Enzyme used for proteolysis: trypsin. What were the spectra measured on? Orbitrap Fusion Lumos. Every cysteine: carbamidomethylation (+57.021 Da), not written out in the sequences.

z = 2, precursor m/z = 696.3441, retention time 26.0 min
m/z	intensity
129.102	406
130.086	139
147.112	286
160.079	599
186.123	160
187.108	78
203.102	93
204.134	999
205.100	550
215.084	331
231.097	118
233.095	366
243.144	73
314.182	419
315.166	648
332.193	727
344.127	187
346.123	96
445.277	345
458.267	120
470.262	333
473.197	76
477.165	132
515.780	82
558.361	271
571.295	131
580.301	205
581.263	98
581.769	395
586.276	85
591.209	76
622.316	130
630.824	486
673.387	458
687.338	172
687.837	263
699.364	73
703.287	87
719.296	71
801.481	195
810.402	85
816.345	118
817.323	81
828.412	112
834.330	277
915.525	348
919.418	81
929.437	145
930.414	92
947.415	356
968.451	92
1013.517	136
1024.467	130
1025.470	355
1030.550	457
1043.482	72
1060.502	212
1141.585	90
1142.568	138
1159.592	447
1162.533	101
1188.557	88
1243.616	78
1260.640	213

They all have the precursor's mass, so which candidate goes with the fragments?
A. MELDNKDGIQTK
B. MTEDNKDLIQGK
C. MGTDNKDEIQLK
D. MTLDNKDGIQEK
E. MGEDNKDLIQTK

Option B.

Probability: 0.99
Assigned peaks: 147.112 y1, 204.134 y2, 332.193 y3, 445.277 y4, 558.361 y5, 673.387 y6, 801.481 y7, 915.525 y8, 458.267 y8++, 1030.550 y9, 515.780 y9++, 1159.592 y10, 580.301 y10++, 1260.640 y11, 630.824 y11++, 233.095 b2, 477.165 b4, 591.209 b5, 719.296 b6, 834.330 b7, 947.415 b8, 1060.502 b9, 1188.557 b10, 129.102 y1-H2O, 130.086 y1-NH3, 186.123 y2-H2O, 187.108 y2-NH3, 314.182 y3-H2O, 315.166 y3-NH3, 1013.517 y9-NH3, 1141.585 y10-H2O, 1142.568 y10-NH3, 571.295 y10-H2O++, 1243.616 y11-NH3, 622.316 y11-NH3++, 215.084 b2-H2O, 344.127 b3-H2O, 205.100 a2, 919.418 a8, 687.338 precursor-H2O++, 687.837 precursor-NH3++, 203.102 internal-TE-CO, 231.097 internal-TE, 243.144 internal-NK, 346.123 internal-TED, 470.262 internal-DLIQ, 473.197 internal-DNKD